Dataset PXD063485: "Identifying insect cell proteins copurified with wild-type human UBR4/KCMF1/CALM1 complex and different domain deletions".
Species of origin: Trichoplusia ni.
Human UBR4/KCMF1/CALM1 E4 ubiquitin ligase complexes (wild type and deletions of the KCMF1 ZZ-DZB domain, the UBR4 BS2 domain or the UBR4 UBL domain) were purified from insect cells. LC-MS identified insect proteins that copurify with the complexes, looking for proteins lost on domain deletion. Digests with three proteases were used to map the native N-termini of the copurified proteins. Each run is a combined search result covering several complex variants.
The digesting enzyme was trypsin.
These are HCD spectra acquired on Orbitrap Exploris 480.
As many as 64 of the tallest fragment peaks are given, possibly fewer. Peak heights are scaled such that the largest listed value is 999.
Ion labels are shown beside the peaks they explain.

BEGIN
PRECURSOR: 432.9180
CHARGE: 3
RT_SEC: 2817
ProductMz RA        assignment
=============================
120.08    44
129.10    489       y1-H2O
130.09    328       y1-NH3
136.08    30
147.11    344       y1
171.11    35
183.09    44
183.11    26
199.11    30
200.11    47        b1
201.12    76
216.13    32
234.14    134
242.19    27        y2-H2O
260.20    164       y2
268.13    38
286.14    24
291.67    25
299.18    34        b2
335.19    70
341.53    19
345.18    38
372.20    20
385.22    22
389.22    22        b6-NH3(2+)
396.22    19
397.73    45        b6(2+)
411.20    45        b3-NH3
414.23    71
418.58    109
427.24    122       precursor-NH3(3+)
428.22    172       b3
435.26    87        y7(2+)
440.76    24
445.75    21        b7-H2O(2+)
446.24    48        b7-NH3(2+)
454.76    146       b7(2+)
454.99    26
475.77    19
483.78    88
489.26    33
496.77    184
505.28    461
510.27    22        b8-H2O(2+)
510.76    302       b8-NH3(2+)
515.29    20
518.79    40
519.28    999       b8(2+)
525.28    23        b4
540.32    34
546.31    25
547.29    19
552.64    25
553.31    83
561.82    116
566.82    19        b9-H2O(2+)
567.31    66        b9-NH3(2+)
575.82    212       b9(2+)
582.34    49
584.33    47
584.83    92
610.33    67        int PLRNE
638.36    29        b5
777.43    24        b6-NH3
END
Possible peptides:
* [Carbamyl]-RVEPLRNELK | 85%
* anything else | 15%
Monoisotopic mass: 1295.7310 Da
Error: +0.9 ppm
Share of listed intensity explained: 63%
Backbone bonds with an ion: 9 of 9
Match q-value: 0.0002
Organism: Trichoplusia ni
Precursor neutral mass: 1295.732 Da